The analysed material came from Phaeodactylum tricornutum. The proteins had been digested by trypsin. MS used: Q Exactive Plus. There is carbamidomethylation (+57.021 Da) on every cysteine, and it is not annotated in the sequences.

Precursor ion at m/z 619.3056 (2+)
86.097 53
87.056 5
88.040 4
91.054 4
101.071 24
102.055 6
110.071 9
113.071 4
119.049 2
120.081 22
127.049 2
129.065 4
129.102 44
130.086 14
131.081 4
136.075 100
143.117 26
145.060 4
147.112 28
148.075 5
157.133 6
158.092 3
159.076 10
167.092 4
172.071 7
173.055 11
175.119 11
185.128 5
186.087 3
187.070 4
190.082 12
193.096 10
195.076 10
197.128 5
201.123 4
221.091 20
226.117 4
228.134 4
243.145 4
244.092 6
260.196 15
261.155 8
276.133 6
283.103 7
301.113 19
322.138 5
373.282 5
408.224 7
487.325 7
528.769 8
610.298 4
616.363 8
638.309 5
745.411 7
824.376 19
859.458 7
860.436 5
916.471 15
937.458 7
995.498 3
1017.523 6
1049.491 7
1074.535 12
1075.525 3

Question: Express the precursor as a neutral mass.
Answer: In daltons, 1236.597, from (m/z − 1.00728) × 2.

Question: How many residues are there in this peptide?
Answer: 11 residues in total.

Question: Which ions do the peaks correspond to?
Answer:
- y1 +K, 147.112
- y2 +L, 260.196
- y3 +I, 373.282
- y4 +N, 487.325
- y5 +E, 616.363
- y6 +E, 745.411
- y7 +N, 859.458
- y8 +G, 916.471
- y9 +T, 1017.523
- y10 +G, 1074.535
- b2 +YG, 221.091
- b3 +T, 322.138
- y1-H2O, 129.102
- y1-NH3, 130.086
- y10-H2O++, 528.769
- a2, 193.096
- precursor-H2O++, 610.298
- internal GT-CO, 131.081
- internal GT, 159.076
- internal GN, 172.071
- internal NI, 228.134
- internal NE, 244.092
- internal GNE-H2O, 283.103
- internal GNE, 301.113
- immonium L/I, 86.097
- immonium N, 87.056
- immonium E, 102.055
- immonium Y, 136.075

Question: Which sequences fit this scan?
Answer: YGTGNEENILK
Est. probability: 0.99
Could also be: n/a

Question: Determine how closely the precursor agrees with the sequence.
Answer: The computed m/z is 619.3066; the error is therefore -1.6 ppm.

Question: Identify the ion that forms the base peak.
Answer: The signal at m/z 136.075 is annotated immonium Y: the immonium ion of tyrosine.

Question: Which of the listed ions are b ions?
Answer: b2 and b3.

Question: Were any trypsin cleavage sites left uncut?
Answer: No site was missed.